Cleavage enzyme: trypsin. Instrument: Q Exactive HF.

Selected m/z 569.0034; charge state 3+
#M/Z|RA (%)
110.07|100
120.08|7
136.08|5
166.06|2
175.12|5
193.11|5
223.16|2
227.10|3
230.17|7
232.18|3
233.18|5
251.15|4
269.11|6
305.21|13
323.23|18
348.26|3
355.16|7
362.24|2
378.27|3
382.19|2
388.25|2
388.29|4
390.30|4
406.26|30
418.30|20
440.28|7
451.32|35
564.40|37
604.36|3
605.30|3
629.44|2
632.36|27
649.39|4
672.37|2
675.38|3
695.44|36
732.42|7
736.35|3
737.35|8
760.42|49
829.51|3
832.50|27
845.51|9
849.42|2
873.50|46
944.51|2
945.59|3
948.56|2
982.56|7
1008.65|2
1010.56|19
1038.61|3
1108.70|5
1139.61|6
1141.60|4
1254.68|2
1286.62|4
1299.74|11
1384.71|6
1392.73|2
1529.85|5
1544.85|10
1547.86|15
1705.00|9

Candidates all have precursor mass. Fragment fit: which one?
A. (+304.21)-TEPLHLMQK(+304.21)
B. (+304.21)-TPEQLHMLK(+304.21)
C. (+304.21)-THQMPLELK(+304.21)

B, (+304.21)-TPEQLHMLK(+304.21).

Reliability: almost certain, 99%
Assignments: 451.32 (y1) | 564.40 (y2) | 695.44 (y3) | 832.50 (y4) | 945.59 (y5) | 1299.74 (y8) | 406.26 (b1) | 632.36 (b3) | 760.42 (b4) | 873.50 (b5) | 1010.56 (b6) | 1141.60 (b7) | 1254.68 (b8) | 378.27 (a1) | 604.36 (a3) | 732.42 (a4) | 845.51 (a5) | 982.56 (a6) | 1705.00 (prec) | 227.10 (internal PE) | 269.11 (internal HM) | 355.16 (internal PEQ) | 382.19 (internal LHM) | 605.30 (internal PEQLH) | 736.35 (internal PEQLHM) | 110.07 (imm(H)) | 305.21 (cleaved tag)